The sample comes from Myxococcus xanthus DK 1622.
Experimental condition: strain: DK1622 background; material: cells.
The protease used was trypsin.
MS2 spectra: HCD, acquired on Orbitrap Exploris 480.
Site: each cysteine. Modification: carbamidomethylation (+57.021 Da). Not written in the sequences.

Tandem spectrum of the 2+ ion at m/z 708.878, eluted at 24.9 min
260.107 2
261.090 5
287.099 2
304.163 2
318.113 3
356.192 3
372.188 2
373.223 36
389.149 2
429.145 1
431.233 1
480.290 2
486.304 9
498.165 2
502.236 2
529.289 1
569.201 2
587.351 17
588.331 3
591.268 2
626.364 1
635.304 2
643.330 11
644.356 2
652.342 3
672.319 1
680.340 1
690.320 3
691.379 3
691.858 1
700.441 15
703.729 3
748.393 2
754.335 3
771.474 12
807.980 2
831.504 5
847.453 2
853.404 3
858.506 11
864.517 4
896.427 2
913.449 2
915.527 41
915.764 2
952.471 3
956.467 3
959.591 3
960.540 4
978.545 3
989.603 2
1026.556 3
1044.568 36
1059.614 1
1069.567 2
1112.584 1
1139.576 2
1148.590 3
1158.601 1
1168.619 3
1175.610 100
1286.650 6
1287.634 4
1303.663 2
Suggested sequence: IQMEGSALTIPTR
Chance of being right: 0.99
Modifications: none
Theoretical neutral mass: 1415.7442 Da
Bond coverage: 10 of 12
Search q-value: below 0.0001
Species: Myxococcus xanthus
What each peak is: {"internal QM": 260.107, "internal ME": 261.090, "internal MEG": 318.113, "y3-NH3": 356.192, "y3": 373.223, "internal QME": 389.149, "y4": 486.304, "b4": 502.236, "y5": 587.351, "y12-H2O++": 643.330, "y12++": 652.342, "y6": 700.441, "y7": 771.474, "y8": 858.506, "b9-H2O": 913.449, "y9": 915.527, "y10-H2O": 1026.556, "y10": 1044.568, "y11": 1175.610, "y12-NH3": 1286.650, "y12": 1303.663}
Apparently also in the isolation window: GGDGILKEGEIVKGTVVQVTK, charge 3, m/z 709.74; its peaks: b4 287.099, b10 956.467, y9 959.591, b12 1168.619